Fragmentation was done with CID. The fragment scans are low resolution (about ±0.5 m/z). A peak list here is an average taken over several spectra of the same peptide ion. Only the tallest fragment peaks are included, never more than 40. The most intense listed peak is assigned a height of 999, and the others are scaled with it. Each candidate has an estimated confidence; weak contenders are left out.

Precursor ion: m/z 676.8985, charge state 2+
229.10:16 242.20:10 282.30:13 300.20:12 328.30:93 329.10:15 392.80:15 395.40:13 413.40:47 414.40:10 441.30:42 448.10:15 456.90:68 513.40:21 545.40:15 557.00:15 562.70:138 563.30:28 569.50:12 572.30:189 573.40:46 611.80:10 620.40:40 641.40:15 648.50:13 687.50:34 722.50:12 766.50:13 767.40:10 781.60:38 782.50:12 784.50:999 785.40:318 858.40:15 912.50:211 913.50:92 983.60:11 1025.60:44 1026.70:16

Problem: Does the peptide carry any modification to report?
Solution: No modifications to list.

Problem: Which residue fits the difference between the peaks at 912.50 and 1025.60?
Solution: A gap of 113.10 fits leucine or isoleucine (L/I), residue mass 113.08.

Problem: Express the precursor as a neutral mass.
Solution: Neutral mass = 2 × (m/z − 1.00728) = 1351.782 Da.

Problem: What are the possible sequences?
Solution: LDVIKPDGQVLR
Assignment confidence: 0.99

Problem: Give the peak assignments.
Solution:
328.30  b3+
413.40  a4+
441.30  b4+
456.90  y8++
513.40  y9++
562.70  y10++
572.30  y5+
573.40  y5+ M+1
620.40  y11++
687.50  y6+
781.60  b7+
782.50  b7+ M+1
784.50  y7+
785.40  y7+ M+1
912.50  y8+
913.50  y8+ M+1
1025.60  y9+
1026.70  y9+ M+1